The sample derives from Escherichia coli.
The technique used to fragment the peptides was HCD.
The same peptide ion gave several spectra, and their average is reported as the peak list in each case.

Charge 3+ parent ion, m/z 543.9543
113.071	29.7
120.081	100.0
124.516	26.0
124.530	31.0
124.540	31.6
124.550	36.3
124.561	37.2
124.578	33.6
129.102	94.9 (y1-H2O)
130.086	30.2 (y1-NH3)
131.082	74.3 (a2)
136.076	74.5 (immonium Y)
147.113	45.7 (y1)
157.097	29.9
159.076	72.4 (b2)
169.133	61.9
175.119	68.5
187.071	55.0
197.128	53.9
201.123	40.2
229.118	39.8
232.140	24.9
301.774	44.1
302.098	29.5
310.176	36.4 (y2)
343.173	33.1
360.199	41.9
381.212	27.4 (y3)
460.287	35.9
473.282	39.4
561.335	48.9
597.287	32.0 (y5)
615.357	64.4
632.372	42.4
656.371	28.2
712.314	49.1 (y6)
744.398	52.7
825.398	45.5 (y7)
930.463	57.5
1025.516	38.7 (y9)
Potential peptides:
1) ASPVLHSLLDTDAYK (0.99)
Chemical formula: C73H116N18O24
Monoisotopic mass: 1628.8410 Da
Explained intensity: 34%
Bond coverage: 8 of 14
Source protein: Nicotinate phosphoribosyltransferase (pncB, P18133)
Taxon: Escherichia coli
Residues whose order the peaks leave open: A1-S2, P3-H6, S7-L8, T11-D12